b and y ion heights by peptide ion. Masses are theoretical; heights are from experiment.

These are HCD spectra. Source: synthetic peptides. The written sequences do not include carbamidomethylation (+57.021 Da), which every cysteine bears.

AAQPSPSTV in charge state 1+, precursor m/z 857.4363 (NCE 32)
118.086 1 y1+
143.081 7 b2+
219.134 9 y2+
271.140 21 b3+
306.166 4 y3+
368.193 4 b4+
403.219 100 y4+
455.225 6 b5+
490.251 12 y5+
552.278 1 b6+
587.304 71 y6+
639.310 1 b7+
715.362 3 y7+
740.357 2 b8+
786.399 1 y8+

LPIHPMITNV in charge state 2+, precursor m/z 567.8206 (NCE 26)
118.086 26 y1+
211.144 8 b2+
232.129 74 y2+
324.228 3 b3+
333.177 35 y3+
345.194 12 b6++
401.736 19 b7++
446.261 4 y4+
452.260 16 b8++
461.287 55 b4+
509.281 38 b9++
511.279 8 y9++
558.340 2 b5+
577.301 2 y5+
674.354 20 y6+
689.380 46 b6+
802.464 100 b7+
811.413 5 y7+
903.512 83 b8+
924.497 7 y8+
1017.555 70 b9+
1021.550 17 y9+

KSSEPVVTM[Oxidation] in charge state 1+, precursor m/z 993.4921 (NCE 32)
166.053 14 y1+
267.101 42 y2+
366.169 25 y3+
432.209 40 b4+
529.262 9 b5+
562.291 87 y5+
628.330 77 b6+
727.398 100 b7+
828.446 44 b8+

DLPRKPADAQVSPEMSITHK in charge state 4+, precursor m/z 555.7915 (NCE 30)
147.113 26 y1+
229.118 20 b2+
284.172 18 y2+
293.171 13 y5++
358.692 27 y6++
385.219 24 y3+
426.898 37 b12+++
471.739 90 y8++
482.272 36 b4+
482.764 21 b9++
498.303 22 y4+
515.255 12 y9++
537.600 18 y15+++
546.793 76 b10++
585.336 95 y5+
596.328 49 b11++
632.332 10 y17+++
639.844 100 b12++
664.683 14 y18+++
716.376 77 y6+
752.891 59 b14++
845.419 20 y7+
942.471 68 y8+
1029.503 11 y9+

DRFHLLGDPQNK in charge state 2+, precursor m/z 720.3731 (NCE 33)
147.113 7 y1+
261.156 26 y2+
272.135 3 b2+
389.214 2 y3+
391.719 1 b6++
419.204 2 b3+
420.230 1 b7++
477.743 14 b8++
486.267 70 y4+
526.270 3 b9++
556.263 8 b4+
590.299 5 b10++
601.294 1 y5+
647.320 4 b11++
658.315 5 y6+
662.860 4 y11++
669.347 10 b5+
771.400 3 y7+
782.431 10 b6+
839.452 14 b7+
884.484 2 y8+
954.479 100 b8+
1021.543 1 y9+
1051.532 2 b9+
1168.611 1 y10+
1179.591 7 b10+
1293.633 2 b11+

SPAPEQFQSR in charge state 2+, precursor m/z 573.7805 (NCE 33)
175.119 3 y1+
185.092 51 b2+
256.129 34 b3+
262.151 5 y2+
333.172 1 y5++
353.182 1 b4+
390.210 4 y3+
397.693 1 y6++
446.220 84 y7++
481.738 18 y8++
530.265 12 y9++
537.278 12 y4+
610.283 1 b6+
665.337 18 y5+
757.352 1 b7+
794.379 14 y6+
885.410 1 b8+
891.432 100 y7+
962.469 27 y8+
972.442 1 b9+
1059.522 1 y9+